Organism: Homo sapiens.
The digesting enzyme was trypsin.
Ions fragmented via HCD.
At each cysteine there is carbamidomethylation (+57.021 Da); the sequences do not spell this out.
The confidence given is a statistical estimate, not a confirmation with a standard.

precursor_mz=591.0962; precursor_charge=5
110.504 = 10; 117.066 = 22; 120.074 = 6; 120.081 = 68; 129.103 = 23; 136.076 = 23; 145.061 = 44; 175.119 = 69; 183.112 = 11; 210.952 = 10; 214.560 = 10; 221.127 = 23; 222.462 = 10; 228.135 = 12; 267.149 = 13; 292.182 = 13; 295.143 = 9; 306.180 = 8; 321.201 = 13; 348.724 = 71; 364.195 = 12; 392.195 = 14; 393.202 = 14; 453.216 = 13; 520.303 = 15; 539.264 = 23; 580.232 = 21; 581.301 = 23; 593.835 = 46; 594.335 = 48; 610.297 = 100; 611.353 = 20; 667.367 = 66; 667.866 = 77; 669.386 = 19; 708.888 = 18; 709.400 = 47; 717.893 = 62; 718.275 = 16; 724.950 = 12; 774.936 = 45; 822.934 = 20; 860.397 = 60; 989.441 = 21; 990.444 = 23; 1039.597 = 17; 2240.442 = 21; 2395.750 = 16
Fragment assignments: y10 2+ iso1 = 667.866, y1 = 175.119, Imm-F = 120.081, y10 2+ = 667.367, y11 2+ = 717.893, y9 2+ iso1 = 594.335, y5 = 709.400, y9 2+ = 593.835, b2 = 145.061, y4 = 581.301, Imm-Y = 136.076, a2 = 117.066, b12-NH3 2+ = 580.232, y13-NH3 2+ = 822.934, y11-H2O 2+ = 708.888, y8 = 1039.597, y8 2+ = 520.303, y3 = 453.216, FF-CO internal = 267.149, NI internal = 228.135, FF internal = 295.143
Peptide call: SGGGTVYHDMGNINLTFFTTKKKYDR isolated at M+1 (90%)
Chemical formula: C131H200N36O40S; Share of listed intensity explained: 54%; Backbone bonds with an ion: 9 of 25; From protein: Lipoyl amidotransferase LIPT1, mitochondrial (LIPT1, Q9Y234)